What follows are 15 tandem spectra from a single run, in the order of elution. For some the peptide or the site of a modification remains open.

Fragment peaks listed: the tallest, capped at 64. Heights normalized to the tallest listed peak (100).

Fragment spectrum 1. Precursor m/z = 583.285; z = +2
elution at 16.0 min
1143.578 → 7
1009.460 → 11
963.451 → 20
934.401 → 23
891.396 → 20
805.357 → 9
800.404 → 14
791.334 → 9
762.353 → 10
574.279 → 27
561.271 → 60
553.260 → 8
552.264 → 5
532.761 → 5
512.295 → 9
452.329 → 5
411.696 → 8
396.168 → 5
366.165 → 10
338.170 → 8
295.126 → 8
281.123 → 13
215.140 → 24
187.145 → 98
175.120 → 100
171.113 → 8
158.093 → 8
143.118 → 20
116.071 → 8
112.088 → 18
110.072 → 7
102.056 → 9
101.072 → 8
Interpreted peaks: 175.120 (y1) | 512.295 (y4) | 800.404 (y7) | 532.761 (y9²⁺) | 215.140 (b2) | 366.165 (b3) | 791.334 (b7) | 396.168 (b7²⁺) | 158.093 (y1-NH3) | 934.401 (y8-NH3) | 187.145 (a2) | 338.170 (a3) | 574.279 (prec-H2O²⁺) | 110.072 (imm. H) | 112.088 (imm. R-NH3)
Likeliest peptide: TLESSNHVTR and a sodium ion in place of a proton (+21.982 Da), position not fixed by the fragments
P(correct): 0.90

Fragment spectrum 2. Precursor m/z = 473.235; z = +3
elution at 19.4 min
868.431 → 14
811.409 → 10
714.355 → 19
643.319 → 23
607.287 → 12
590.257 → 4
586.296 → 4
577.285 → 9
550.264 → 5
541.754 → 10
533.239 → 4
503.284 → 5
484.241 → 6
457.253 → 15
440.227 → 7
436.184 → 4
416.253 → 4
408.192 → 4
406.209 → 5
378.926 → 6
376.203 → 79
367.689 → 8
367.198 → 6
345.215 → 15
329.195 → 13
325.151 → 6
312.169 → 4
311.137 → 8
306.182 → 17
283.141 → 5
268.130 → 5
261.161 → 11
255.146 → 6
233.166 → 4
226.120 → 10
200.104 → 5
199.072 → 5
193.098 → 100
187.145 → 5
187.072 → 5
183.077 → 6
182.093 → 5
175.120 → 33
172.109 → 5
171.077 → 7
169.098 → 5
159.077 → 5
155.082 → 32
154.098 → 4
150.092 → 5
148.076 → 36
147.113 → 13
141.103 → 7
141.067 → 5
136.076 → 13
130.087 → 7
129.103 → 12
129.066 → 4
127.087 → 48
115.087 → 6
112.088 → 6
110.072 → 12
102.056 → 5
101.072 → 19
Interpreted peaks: 175.120 (y1) | 329.195 (y3) | 457.253 (y4) | 586.296 (y5) | 643.319 (y6) | 714.355 (y7) | 811.409 (y8) | 406.209 (y8²⁺) | 868.431 (y9) | 155.082 (b2) | 268.130 (b3) | 325.151 (b4) | 550.264 (b6) | 607.287 (b7) | 255.146 (y2-NH3) | 312.169 (y3-NH3) | 440.227 (y4-NH3) | 533.239 (b6-NH3) | 590.257 (b7-NH3) | 127.087 (a2) | 226.120 (int(GPA)) | 283.141 (int(GPQ)) | 101.072 (imm. Q) | 102.056 (imm. E) | 112.088 (imm. R-NH3)
Likeliest peptide: GPP(ox)GPQGPAGEQGPR
P(correct): 0.70
Alternative assignments: anything else, probability 0.30

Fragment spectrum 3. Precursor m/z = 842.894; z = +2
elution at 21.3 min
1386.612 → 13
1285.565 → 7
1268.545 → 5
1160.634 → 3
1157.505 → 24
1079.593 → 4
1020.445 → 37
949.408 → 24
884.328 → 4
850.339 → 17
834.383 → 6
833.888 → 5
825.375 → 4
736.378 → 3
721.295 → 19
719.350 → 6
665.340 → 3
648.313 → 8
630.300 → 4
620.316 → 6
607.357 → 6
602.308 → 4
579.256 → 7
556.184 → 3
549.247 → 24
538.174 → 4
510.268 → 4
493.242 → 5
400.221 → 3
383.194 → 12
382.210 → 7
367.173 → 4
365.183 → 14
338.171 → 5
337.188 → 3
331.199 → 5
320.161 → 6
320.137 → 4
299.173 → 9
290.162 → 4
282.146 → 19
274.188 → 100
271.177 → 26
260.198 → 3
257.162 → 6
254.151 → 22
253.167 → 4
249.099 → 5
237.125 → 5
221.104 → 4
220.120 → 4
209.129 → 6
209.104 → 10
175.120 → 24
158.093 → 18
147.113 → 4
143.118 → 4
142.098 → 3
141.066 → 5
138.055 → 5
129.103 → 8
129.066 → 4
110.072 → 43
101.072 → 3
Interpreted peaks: no ion series assigned
Likeliest peptide: no peptide assigned

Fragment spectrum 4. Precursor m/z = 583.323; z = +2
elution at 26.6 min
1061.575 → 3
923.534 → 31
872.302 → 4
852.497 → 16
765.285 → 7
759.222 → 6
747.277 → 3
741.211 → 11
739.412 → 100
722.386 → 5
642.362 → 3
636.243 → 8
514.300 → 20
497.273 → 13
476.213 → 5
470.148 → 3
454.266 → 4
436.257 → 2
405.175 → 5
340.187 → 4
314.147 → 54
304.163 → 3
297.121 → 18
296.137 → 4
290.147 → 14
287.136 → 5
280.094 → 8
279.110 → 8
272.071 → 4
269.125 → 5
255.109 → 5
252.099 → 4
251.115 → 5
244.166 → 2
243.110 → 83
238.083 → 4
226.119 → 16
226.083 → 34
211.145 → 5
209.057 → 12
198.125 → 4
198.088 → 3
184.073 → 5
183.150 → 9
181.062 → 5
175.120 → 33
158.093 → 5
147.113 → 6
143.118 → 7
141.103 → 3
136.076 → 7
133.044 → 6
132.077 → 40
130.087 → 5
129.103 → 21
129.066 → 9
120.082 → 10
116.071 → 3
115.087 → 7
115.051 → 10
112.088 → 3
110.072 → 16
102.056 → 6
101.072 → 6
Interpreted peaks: 175.120 (y1) | 304.163 (y2) | 514.300 (y4) | 642.362 (y5) | 739.412 (y6) | 852.497 (y7) | 923.534 (y8) | 243.110 (b2) | 314.147 (b3) | 158.093 (y1-NH3) | 287.136 (y2-NH3) | 497.273 (y4-NH3) | 722.386 (y6-NH3) | 226.083 (b2-NH3) | 296.137 (b3-H2O) | 297.121 (b3-NH3) | 183.150 (int(LP-CO)) | 198.125 (int(PQ-CO)) | 211.145 (int(LP)) | 226.119 (int(PQ)) | 340.187 (int(PIE)) | 436.257 (int(LPQP)) | 101.072 (imm. Q) | 102.056 (imm. E) | 112.088 (imm. R-NH3)
Likeliest peptide: NQALPQPIER
P(correct): 0.99
Elemental formula: C50H84N16O16 | Theoretical neutral mass: 1164.6251 Da | Share of listed intensity explained: 62% | Bonds covered: 7 of 9

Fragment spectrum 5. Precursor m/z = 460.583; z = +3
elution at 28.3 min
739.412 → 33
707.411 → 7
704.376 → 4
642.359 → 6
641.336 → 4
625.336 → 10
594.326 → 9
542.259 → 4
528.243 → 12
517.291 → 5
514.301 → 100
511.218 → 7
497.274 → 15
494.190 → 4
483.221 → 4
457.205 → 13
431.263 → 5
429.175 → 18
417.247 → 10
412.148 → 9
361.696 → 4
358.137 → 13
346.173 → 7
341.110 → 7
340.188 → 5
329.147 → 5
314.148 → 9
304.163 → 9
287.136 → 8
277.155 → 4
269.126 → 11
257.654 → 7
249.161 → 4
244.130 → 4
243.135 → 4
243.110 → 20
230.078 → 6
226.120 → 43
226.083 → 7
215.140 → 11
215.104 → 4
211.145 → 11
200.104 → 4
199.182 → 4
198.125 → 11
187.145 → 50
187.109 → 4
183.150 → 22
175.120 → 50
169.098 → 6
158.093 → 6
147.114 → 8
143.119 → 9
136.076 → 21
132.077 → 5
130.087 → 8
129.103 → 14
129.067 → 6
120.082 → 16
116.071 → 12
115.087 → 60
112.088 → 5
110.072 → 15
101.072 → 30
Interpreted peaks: 175.120 (y1) | 304.163 (y2) | 417.247 (y3) | 514.301 (y4) | 257.654 (y4²⁺) | 642.359 (y5) | 739.412 (y6) | 215.104 (b2) | 329.147 (b3) | 457.205 (b4) | 528.243 (b5) | 158.093 (y1-NH3) | 287.136 (y2-NH3) | 497.274 (y4-NH3) | 625.336 (y5-NH3) | 361.696 (y6-NH3²⁺) | 517.291 (y9-H2O²⁺) | 511.218 (b5-NH3) | 187.109 (a2) | 314.148 (int(NQA)) | 340.188 (int(PIE)) | 358.137 (int(N(deam)NQ)) | 429.175 (int(N(deam)NQA)) | 101.072 (imm. Q) | 112.088 (imm. R-NH3)
Likeliest peptide: VN(deam)NQALPQPIER
P(correct): 0.95
Elemental formula: C59H98N18O20 | Theoretical neutral mass: 1378.7205 Da | Share of listed intensity explained: 46% | Bonds covered: 10 of 11

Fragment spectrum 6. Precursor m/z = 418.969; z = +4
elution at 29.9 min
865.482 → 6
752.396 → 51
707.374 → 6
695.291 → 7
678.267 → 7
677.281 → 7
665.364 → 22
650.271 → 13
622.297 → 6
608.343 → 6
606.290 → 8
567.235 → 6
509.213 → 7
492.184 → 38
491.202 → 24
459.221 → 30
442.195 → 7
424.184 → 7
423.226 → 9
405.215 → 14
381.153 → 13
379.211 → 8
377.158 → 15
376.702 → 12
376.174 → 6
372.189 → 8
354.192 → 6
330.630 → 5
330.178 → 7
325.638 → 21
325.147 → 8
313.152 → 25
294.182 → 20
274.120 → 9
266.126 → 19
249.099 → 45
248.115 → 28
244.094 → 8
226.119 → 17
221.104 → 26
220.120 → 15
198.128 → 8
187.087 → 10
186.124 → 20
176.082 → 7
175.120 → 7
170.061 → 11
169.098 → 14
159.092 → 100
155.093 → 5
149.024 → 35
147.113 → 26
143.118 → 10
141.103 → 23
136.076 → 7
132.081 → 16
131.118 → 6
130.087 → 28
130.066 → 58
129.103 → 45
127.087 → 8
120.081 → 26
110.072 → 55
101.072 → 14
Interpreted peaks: 147.113 (y1) | 294.182 (y2) | 423.226 (y3) | 608.343 (y4) | 665.364 (y5) | 752.396 (y6) | 376.702 (y6²⁺) | 865.482 (y7) | 379.211 (b3) | 622.297 (b5) | 129.103 (y1-H2O) | 130.087 (y1-NH3) | 405.215 (y3-H2O) | 330.178 (int(SGK(cam))) | 372.189 (int(GK(cam)E)) | 381.153 (int(HQD)) | 459.221 (int(SGK(cam)E)) | 509.213 (int(QHQD)) | 567.235 (int(HQDW)) | 101.072 (imm. Q) | 110.072 (imm. H) | 120.081 (imm. F) | 159.092 (imm. W)
Likeliest peptide: IQHQDWLSGK(cam)EFK
P(correct): 0.75
Alternative assignments: anything else, probability 0.25

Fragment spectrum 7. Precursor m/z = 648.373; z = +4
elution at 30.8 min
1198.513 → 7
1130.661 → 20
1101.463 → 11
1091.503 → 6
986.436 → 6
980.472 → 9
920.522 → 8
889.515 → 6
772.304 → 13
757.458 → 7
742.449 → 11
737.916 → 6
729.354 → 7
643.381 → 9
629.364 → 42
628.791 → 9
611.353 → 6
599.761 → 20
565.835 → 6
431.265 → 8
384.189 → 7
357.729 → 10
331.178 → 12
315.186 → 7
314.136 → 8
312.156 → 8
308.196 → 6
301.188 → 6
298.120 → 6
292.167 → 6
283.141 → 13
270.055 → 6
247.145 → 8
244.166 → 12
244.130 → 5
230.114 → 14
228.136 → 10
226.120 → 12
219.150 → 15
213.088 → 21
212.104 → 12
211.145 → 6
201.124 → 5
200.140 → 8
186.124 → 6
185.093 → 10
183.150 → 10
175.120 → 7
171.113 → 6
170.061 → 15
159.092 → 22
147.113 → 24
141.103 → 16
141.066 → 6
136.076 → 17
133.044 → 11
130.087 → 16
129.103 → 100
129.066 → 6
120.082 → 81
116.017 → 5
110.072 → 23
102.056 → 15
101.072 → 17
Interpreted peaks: 147.113 (y1) | 629.364 (y6) | 315.186 (y6²⁺) | 757.458 (y7) | 920.522 (y8) | 1130.661 (y10) | 565.835 (y10²⁺) | 737.916 (y13²⁺) | 186.124 (b1) | 643.381 (b5) | 742.449 (b6) | 889.515 (b7) | 129.103 (y1-H2O) | 130.087 (y1-NH3) | 611.353 (y6-H2O) | 283.141 (int(PGQ)) | 384.189 (int(PGQT)) | 101.072 (imm. Q) | 102.056 (imm. E) | 120.082 (imm. F) | 136.076 (imm. Y)
Likeliest peptide: (cam)-KKESLVFVQTDKPIYKPGQTVK
P(correct): 0.15
Alternative assignments: K(cam)KESLVFVQTDKPIYKPGQTVK, probability 0.15; KK(cam)ESLVFVQTDKPIYKPGQTVK, probability 0.05; anything else, probability 0.65

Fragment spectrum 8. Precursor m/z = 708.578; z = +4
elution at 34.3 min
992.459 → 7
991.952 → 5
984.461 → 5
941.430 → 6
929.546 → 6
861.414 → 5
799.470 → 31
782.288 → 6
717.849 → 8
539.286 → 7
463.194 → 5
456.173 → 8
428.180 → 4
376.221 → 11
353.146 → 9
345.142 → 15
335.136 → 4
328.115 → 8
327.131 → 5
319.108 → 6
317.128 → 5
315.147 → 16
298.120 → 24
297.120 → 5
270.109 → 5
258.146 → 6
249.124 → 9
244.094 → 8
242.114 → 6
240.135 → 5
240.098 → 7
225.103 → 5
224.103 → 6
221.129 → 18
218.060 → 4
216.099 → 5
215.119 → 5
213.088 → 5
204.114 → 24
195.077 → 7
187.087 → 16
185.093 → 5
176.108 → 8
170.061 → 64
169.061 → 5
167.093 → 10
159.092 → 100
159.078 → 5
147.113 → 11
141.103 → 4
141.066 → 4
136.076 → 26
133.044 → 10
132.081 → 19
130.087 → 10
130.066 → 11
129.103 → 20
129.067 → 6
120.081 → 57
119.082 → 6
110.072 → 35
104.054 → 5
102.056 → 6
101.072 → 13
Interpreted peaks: 147.113 (y1) | 376.221 (y3) | 539.286 (y4) | 984.461 (y7) | 717.849 (y11²⁺) | 861.414 (y14²⁺) | 941.430 (y15²⁺) | 991.952 (y16²⁺) | 315.147 (b2) | 129.103 (y1-H2O) | 130.087 (y1-NH3) | 258.146 (y2-NH3) | 298.120 (b2-NH3) | 141.066 (int(GT-H2O)) | 159.078 (int(GT)) | 218.060 (int(C(cam)G)) | 221.129 (int(TF-CO)) | 249.124 (int(TF)) | 317.128 (int(C(cam)GV)) | 319.108 (int(TC(cam)G)) | 101.072 (imm. Q) | 102.056 (imm. E) | 104.054 (imm. M) | 110.072 (imm. H) | 120.081 (imm. F) | 133.044 (imm. C(cam)) | 136.076 (imm. Y) | 159.092 (imm. W) | 992.459 (y16²⁺ M+1)
Likeliest peptide: WQQGTTFTC(cam)GVMHEALHNH(cam)YTQK
P(correct): 0.20
Alternative assignments: WQQGTTFTC(cam)GVMHEALH(cam)NHYTQK, probability 0.20; anything else, probability 0.60

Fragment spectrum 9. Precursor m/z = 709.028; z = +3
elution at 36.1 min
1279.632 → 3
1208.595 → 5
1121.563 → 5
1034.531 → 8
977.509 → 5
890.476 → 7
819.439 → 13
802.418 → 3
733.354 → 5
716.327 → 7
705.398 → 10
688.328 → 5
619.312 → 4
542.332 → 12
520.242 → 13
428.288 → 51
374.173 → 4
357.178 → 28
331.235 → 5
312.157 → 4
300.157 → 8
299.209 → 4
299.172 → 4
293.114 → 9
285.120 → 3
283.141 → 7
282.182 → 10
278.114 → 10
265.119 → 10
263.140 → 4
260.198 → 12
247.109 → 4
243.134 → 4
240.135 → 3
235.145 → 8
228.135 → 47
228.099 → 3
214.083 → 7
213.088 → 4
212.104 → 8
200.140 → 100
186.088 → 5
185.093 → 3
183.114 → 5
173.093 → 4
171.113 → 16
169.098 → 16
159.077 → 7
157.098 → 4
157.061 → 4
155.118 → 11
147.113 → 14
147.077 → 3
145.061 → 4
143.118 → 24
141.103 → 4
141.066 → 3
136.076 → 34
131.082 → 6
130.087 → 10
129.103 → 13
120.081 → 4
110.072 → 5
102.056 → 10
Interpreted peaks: 147.113 (y1) | 260.198 (y2) | 331.235 (y3) | 428.288 (y4) | 542.332 (y5) | 705.398 (y6) | 819.439 (y7) | 890.476 (y8) | 977.509 (y9) | 1034.531 (y10) | 1121.563 (y11) | 1208.595 (y12) | 1279.632 (y13) | 228.135 (b2) | 357.178 (b3) | 520.242 (b4) | 619.312 (b5) | 733.354 (b7) | 129.103 (y1-H2O) | 130.087 (y1-NH3) | 802.418 (y7-NH3) | 200.140 (a2) | 131.082 (int(AS-CO)) | 141.066 (int(AS-H2O)) | 141.103 (int(PA-CO)) | 143.118 (int(GI-CO)) | 145.061 (int(SG)) | 157.098 (int(VG)) | 159.077 (int(AS)) | 169.098 (int(PA)) | 171.113 (int(GI)) | 186.088 (int(AN)) | 212.104 (int(NP)) | 235.145 (int(YV-CO)) | 243.134 (int(LE)) | 263.140 (int(YV)) | 265.119 (int(EY-CO)) | 278.114 (int(NY)) | 282.182 (int(PAL)) | 283.141 (int(NPA)) | 293.114 (int(EY)) | 299.172 (int(GGIA)) | 102.056 (imm. E) | 136.076 (imm. Y)
Likeliest peptide: (cam)-GLEYVGGIASSGSANYNPALK
P(correct): 0.70
Alternative assignments: GLE(cam)YVGGIASSGSANYNPALK, probability 0.05; anything else, probability 0.25

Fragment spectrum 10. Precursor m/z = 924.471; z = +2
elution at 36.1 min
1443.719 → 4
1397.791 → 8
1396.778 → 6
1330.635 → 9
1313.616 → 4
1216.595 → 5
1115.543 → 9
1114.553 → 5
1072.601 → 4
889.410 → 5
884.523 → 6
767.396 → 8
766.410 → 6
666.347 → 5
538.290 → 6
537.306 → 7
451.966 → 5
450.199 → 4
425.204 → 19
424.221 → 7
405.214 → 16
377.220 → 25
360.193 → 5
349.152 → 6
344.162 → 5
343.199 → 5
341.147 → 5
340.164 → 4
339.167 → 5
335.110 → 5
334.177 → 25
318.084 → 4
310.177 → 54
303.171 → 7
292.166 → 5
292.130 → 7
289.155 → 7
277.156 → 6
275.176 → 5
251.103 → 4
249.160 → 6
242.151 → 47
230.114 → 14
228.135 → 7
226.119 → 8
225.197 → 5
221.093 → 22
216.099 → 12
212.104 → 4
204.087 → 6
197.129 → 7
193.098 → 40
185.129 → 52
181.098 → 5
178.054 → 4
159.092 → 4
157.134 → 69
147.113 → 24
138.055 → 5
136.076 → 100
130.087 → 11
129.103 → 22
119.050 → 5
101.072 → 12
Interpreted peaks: 147.113 (y1) | 310.177 (y2) | 425.204 (y3) | 538.290 (y4) | 666.347 (y5) | 767.396 (y6) | 1115.543 (y9) | 1216.595 (y10) | 1330.635 (y11) | 1443.719 (y12) | 185.129 (b2) | 242.151 (b3) | 405.214 (b4) | 129.103 (y1-H2O) | 130.087 (y1-NH3) | 292.166 (y2-H2O) | 1313.616 (y11-NH3) | 157.134 (a2) | 377.220 (a4) | 193.098 (int(GY-CO)) | 212.104 (int(QT-H2O)) | 216.099 (int(NT)) | 221.093 (int(GY)) | 228.135 (int(LN)) | 230.114 (int(QT)) | 249.160 (int(YL-CO)) | 277.156 (int(YL)) | 292.130 (int(YQ)) | 334.177 (int(IGY)) | 343.199 (int(TQL)) | 349.152 (int(GYQ)) | 450.199 (int(TGYQ)) | 101.072 (imm. Q) | 136.076 (imm. Y)
Likeliest peptide: AIGYLNTGYQTQLN(deam)YK
P(correct): 0.98
Elemental formula: C84H126N20O27 | Theoretical neutral mass: 1846.9101 Da | Share of listed intensity explained: 80% | Bonds covered: 12 of 15

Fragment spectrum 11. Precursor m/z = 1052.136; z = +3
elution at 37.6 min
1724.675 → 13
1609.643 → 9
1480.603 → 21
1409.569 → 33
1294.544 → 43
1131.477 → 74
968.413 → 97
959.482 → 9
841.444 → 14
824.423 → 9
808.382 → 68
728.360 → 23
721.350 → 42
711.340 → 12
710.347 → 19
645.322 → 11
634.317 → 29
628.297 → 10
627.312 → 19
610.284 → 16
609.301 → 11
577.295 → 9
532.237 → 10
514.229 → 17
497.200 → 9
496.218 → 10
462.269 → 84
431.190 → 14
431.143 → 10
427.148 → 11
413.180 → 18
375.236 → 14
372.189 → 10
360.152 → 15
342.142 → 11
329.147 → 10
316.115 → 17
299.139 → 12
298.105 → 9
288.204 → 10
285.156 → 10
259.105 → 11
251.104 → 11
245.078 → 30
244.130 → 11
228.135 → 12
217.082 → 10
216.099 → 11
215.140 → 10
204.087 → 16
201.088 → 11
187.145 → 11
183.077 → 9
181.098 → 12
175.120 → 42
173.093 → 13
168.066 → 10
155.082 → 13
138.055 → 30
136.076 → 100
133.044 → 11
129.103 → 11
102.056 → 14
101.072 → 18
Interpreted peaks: 175.120 (y1) | 288.204 (y2) | 375.236 (y3) | 462.269 (y4) | 577.295 (y5) | 634.317 (y6) | 721.350 (y7) | 808.382 (y8) | 968.413 (y9) | 1131.477 (y10) | 1294.544 (y11) | 1409.569 (y12) | 1480.603 (y13) | 1609.643 (y14) | 1724.675 (y15) | 259.105 (b3) | 360.152 (b4) | 431.190 (b5) | 532.237 (b6) | 645.322 (b7) | 342.142 (b4-H2O) | 413.180 (b5-H2O) | 514.229 (b6-H2O) | 627.312 (b7-H2O) | 628.297 (b7-NH3) | 728.360 (b8-H2O) | 841.444 (b9-H2O) | 155.082 (int(TA-H2O)) | 173.093 (int(TA)) | 183.077 (int(AE-H2O)) | 187.145 (int(TL-CO)) | 201.088 (int(AE)) | 215.140 (int(TL)) | 216.099 (int(NT)) | 217.082 (int(ED-CO)) | 228.135 (int(VQ)) | 244.130 (int(SGV)) | 245.078 (int(ED)) | 285.156 (int(GVQ)) | 298.105 (int(AED-H2O)) | 316.115 (int(AED)) | 329.147 (int(QAE)) | 372.189 (int(SGVQ)) | 431.143 (int(DEAD)) | 101.072 (imm. Q) | 102.056 (imm. E) | 133.044 (imm. C(cam)) | 136.076 (imm. Y)
Likeliest peptide: SGNTATLTISGVQAEDEADYYC(cam)SSGDSSLR
P(correct): 0.75
Alternative assignments: anything else, probability 0.25

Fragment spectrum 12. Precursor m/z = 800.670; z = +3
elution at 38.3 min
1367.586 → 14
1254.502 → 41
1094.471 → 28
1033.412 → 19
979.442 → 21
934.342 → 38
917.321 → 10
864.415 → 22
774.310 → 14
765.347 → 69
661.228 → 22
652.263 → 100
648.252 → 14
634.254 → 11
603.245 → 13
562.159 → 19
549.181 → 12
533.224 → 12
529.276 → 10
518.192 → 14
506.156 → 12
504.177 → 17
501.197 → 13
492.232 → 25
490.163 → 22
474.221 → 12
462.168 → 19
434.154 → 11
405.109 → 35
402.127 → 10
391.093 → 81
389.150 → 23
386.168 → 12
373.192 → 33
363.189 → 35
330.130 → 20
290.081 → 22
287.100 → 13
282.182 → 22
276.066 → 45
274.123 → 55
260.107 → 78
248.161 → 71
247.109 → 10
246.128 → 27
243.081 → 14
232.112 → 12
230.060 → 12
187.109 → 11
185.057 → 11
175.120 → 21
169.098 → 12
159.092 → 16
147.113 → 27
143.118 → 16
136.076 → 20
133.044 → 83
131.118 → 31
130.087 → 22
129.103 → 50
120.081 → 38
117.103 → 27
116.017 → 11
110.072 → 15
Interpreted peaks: 147.113 (y1) | 248.161 (y2) | 363.189 (y3) | 492.232 (y4) | 652.263 (y5) | 765.347 (y6) | 864.415 (y7) | 979.442 (y8) | 1094.471 (y9) | 1254.502 (y10) | 1367.586 (y11) | 260.107 (b2) | 373.192 (b3) | 533.224 (b4) | 648.252 (b5) | 934.342 (b8) | 1033.412 (b9) | 129.103 (y1-H2O) | 130.087 (y1-NH3) | 474.221 (y4-H2O) | 634.254 (y5-H2O) | 917.321 (b8-NH3) | 232.112 (a2) | 246.128 (int(C(cam)I-CO)) | 274.123 (int(C(cam)I)) | 276.066 (int(C(cam)D)) | 287.100 (int(N(deam)GN)) | 290.081 (int(C(cam)E)) | 330.130 (int(DDV)) | 386.168 (int(N(deam)GNV)) | 389.150 (int(IC(cam)D)) | 391.093 (int(C(cam)DN(deam))) | 402.127 (int(DN(deam)GN)) | 405.109 (int(C(cam)ED)) | 434.154 (int(C(cam)IC(cam))) | 490.163 (int(C(cam)DDV)) | 504.177 (int(IC(cam)DN(deam))) | 506.156 (int(C(cam)EDT)) | 518.192 (int(IC(cam)ED)) | 549.181 (int(C(cam)IC(cam)D)) | 133.044 (imm. C(cam))
Likeliest peptide: VC(cam)IC(cam)DN(deam)GNVLC(cam)DDVIC(cam)EDTK
P(correct): 0.75
Alternative assignments: VC(cam)IC(cam)DNGN(deam)VLC(cam)DDVIC(cam)EDTK, probability 0.20

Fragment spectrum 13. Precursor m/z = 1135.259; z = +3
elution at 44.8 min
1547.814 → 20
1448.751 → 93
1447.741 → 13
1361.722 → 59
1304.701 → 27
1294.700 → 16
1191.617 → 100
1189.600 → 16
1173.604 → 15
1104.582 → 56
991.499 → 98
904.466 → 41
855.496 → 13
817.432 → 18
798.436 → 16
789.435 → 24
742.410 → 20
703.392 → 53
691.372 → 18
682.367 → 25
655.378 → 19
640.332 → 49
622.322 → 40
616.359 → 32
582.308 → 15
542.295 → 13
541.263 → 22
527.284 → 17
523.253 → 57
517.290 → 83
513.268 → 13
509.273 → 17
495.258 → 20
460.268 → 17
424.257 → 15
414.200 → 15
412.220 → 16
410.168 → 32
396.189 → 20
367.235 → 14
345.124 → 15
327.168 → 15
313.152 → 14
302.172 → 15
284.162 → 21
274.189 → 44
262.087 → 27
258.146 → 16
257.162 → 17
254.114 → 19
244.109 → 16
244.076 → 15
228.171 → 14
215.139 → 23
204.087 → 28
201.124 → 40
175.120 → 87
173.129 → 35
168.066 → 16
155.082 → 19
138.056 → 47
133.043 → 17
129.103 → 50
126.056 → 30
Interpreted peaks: no ion series assigned
Likeliest peptide: unassigned

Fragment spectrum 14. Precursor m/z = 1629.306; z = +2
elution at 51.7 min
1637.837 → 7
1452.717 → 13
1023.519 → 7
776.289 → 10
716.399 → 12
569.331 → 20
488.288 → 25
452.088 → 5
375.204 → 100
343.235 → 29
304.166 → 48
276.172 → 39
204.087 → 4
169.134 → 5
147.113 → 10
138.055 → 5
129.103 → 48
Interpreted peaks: 147.113 (y1) | 343.235 (y3) | 569.331 (y5) | 716.399 (y6) | 1023.519 (y9) | 1452.717 (y13) | 304.166 (b2) | 375.204 (b3) | 488.288 (b4) | 129.103 (a1) | 276.172 (a2)
Likeliest peptide: (cam)-VFALAPGC(cam)GTTSDSTVALGC(cam)LVSGYFPEPVK
P(correct): 0.40
Alternative assignments: anything else, probability 0.60

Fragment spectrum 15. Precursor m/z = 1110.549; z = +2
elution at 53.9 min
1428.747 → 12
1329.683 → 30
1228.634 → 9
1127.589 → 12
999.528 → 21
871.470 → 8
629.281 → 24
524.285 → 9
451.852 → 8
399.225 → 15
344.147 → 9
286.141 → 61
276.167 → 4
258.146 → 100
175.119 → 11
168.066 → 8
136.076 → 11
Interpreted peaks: 175.119 (y1) | 276.167 (y2) | 524.285 (y4) | 871.470 (y7) | 999.528 (y9) | 1127.589 (y10) | 1228.634 (y11) | 1329.683 (y12) | 1428.747 (y13) | 286.141 (b3) | 399.225 (b4) | 629.281 (b6) | 258.146 (a3) | 344.147 (int(LDD)) | 136.076 (imm. Y)
Likeliest peptide: GDILDDYVTTQGASLFTFTR
P(correct): 0.99
Elemental formula: C99H150N24O34 | Theoretical neutral mass: 2219.0746 Da | Share of listed intensity explained: 95% | Bonds covered: 12 of 19

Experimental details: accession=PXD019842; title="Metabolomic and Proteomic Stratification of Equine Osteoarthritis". Taxonomy: Equus caballus. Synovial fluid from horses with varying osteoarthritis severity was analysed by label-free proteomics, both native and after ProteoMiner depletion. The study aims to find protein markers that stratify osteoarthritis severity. Experimental condition: material: synovial fluid; extract: native (no depletion). The protease used was trypsin. Which instrument? Q Exactive.